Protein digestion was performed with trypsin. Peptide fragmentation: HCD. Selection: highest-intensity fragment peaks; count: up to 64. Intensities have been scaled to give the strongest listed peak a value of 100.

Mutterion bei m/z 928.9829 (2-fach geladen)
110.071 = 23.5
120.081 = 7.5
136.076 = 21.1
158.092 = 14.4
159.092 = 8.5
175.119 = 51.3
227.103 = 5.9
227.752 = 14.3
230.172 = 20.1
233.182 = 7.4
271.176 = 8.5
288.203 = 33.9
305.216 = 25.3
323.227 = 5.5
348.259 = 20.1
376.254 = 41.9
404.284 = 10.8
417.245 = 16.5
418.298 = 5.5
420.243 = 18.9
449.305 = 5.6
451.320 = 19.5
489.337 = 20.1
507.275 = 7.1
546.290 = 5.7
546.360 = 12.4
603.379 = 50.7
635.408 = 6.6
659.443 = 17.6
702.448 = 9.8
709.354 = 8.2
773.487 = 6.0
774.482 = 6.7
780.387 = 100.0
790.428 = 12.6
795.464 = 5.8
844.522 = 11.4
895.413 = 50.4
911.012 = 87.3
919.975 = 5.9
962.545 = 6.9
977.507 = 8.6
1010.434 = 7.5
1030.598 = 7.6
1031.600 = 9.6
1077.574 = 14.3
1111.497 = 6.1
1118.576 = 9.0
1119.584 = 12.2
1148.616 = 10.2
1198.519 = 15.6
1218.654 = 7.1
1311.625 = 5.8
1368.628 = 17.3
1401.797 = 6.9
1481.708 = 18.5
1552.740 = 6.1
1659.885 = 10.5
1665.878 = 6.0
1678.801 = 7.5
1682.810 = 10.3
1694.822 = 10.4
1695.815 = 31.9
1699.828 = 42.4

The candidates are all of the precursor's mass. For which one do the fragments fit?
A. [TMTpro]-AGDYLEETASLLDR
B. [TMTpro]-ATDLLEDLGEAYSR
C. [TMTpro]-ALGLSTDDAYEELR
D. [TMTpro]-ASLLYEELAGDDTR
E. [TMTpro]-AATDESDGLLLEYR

Result: C, [TMTpro]-ALGLSTDDAYEELR. Matched b and y ions: 3 for A, 3 for B, 20 for C, 3 for D and 3 for E.

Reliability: 0.99
Assigned peaks:
175.119 → y1 +R
288.203 → y2 +L
417.245 → y3 +E
546.290 → y4 +E
709.354 → y5 +Y
780.387 → y6 +A
895.413 → y7 +D
1010.434 → y8 +D
1111.497 → y9 +T
1198.519 → y10 +S
1311.625 → y11 +L
1368.628 → y12 +G
1481.708 → y13 +L
376.254 → b1 +[TMTpro]-A
489.337 → b2 +L
546.360 → b3 +G
659.443 → b4 +L
962.545 → b7 +STD
1077.574 → b8 +D
1148.616 → b9 +A
158.092 → y1-17
271.176 → y2-17
348.259 → a1
919.975 → parent-18^2
136.076 → immonium Y
305.216 → tag ion